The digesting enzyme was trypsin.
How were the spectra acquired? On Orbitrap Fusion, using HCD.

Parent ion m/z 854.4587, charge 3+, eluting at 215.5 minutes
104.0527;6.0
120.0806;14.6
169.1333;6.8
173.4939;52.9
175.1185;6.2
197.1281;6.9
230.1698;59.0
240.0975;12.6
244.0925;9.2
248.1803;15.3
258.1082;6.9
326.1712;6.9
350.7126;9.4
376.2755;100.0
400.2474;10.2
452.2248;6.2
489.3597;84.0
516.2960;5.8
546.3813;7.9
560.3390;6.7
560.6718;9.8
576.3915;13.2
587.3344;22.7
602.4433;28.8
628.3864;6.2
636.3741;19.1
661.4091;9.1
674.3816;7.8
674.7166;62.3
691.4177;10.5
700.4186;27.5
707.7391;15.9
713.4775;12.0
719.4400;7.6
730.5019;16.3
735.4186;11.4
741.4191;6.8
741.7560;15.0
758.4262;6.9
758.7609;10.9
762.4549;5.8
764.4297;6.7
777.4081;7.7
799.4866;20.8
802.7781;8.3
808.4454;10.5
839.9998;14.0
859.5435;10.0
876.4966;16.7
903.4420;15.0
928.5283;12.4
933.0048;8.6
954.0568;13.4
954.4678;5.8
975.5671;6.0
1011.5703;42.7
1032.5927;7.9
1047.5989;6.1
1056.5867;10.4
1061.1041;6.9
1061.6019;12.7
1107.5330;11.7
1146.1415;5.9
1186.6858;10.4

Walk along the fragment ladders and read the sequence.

The 3+ precursor at m/z 854.4587 corresponds to a neutral mass of 2560.354 Da.

Beginning at water plus a proton (19.018), read the y ions from the C-terminus:
y1 376.2755: +357.2577 = K(+229.16)
y2 489.3597: +113.0842 = L/I
y3 576.3915: +87.0318 = S
y4 691.4177: +115.0262 = D
y5 762.4549: +71.0372 = A
y6 876.4966: +114.0417 = N
y7 975.5671: +99.0705 = V
y8 1032.5927: +57.0256 = G
Intact peptide (MH+) less the final y ion: 1528.77 = an unread stretch

b series | from N-terminus | start H+ (1.007):
b 516.2960: +515.2887 = an unread stretch
b 587.3344: +71.0384 = A
b 700.4186: +113.0842 = L/I
b 799.4866: +99.0680 = V
b 928.5283: +129.0417 = E
b 1056.5867: +128.0584 = Q

From b 1056.5867, y 1032.5927 and the neutral mass: 473.19 = an unread stretch

Together the steps give <515.2887>ALVEQ<473.19>GVNADSLK[+229.1629], with each open stretch written as its mass. I and L are not distinguished.

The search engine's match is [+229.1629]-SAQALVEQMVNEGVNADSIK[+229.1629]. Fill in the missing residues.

[+229.1629]-SAQ weighs 515.291, for the gap of 515.2887.
MVNE weighs 473.194, for the gap of 473.19.
Total: 2560.357 Da calculated, 2560.354 Da from the precursor.

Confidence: 0.99
Peak annotations: 104.0527 (immonium M), 230.1698 (cleaved tag), 376.2755 (y1), 489.3597 (y2), 516.2960 (b3), 576.3915 (y3), 587.3344 (b4), 691.4177 (y4), 700.4186 (b5), 762.4549 (y5), 799.4866 (b6), 876.4966 (y6), 928.5283 (b7), 975.5671 (y7), 1032.5927 (y8), 1056.5867 (b8)
Another precursor seems to contribute: [+229.1629]-VMAENEFGIGVPVETVDAVK[+229.1629], 3+, precursor 854.80. Ions: 546.3813 (y3), 661.4091 (y4), 903.4420 (b6), 1107.5330 (b8), 1186.6858 (y9)